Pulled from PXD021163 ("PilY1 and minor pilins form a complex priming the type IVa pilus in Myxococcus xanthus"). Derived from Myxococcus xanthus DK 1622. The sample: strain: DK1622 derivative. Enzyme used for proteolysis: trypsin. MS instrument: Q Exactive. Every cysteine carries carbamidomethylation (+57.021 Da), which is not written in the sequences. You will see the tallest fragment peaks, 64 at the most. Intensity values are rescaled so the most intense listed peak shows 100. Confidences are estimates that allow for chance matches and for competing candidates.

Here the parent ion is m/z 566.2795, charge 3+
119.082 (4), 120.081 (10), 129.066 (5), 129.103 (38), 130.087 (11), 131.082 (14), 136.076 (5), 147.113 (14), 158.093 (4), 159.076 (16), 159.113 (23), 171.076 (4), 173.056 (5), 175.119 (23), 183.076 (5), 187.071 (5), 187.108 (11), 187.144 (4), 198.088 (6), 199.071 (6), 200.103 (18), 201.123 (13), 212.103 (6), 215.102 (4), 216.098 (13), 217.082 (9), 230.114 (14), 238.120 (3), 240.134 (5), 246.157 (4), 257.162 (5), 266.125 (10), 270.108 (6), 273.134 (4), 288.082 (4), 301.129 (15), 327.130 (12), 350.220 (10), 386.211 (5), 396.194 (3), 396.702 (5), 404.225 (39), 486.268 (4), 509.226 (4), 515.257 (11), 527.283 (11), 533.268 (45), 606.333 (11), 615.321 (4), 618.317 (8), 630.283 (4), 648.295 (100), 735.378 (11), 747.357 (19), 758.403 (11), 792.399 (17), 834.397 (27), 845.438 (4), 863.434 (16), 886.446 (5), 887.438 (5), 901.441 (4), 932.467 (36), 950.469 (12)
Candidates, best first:
1. LVHQGAEGASVDEGTAR, probability 0.99
Modifications: none; Elemental formula: C69H113N23O27; Error: -0.6 ppm; Backbone bonds with an ion: 11 of 16; Protein: FHA domain protein (MXAN_2001, Q1DAT7); Protein positions: 98-114
What each peak is:
119.082 4 unassigned
120.081 10 unassigned
129.066 5 internal-GA
129.103 38 unassigned
130.087 11 unassigned
131.082 14 internal-AS-CO
136.076 5 unassigned
147.113 14 unassigned
158.093 4 y1-NH3
159.076 16 internal-AS
159.113 23 internal-SV-CO
171.076 4 unassigned
173.056 5 unassigned
175.119 23 y1
183.076 5 unassigned
187.071 5 internal-EG
187.108 11 internal-SV
187.144 4 unassigned
198.088 6 internal-GAS-H2O
199.071 6 unassigned
200.103 18 unassigned
201.123 13 unassigned
212.103 6 internal-GTA-H2O
215.102 4 internal-VD
216.098 13 internal-GAS
217.082 9 unassigned
230.114 14 internal-GTA
238.120 3 unassigned
240.134 5 unassigned
246.157 4 y2
257.162 5 unassigned
266.125 10 internal-HQ
270.108 6 unassigned
273.134 4 unassigned
288.082 4 unassigned
301.129 15 unassigned
327.130 12 unassigned
350.220 10 b3
386.211 5 y4-H2O
396.194 3 unassigned
396.702 5 b8(2+)
404.225 39 y4
486.268 4 unassigned
509.226 4 unassigned
515.257 11 y5-H2O
527.283 11 unassigned
533.268 45 y5
606.333 11 b6
615.321 4 unassigned
618.317 8 unassigned
630.283 4 y6-H2O
648.295 100 y6
735.378 11 b7
747.357 19 y7
758.403 11 unassigned
792.399 17 b8
834.397 27 y8
845.438 4 unassigned
863.434 16 b9
886.446 5 unassigned
887.438 5 unassigned
901.441 4 unassigned
932.467 36 b10-H2O
950.469 12 b10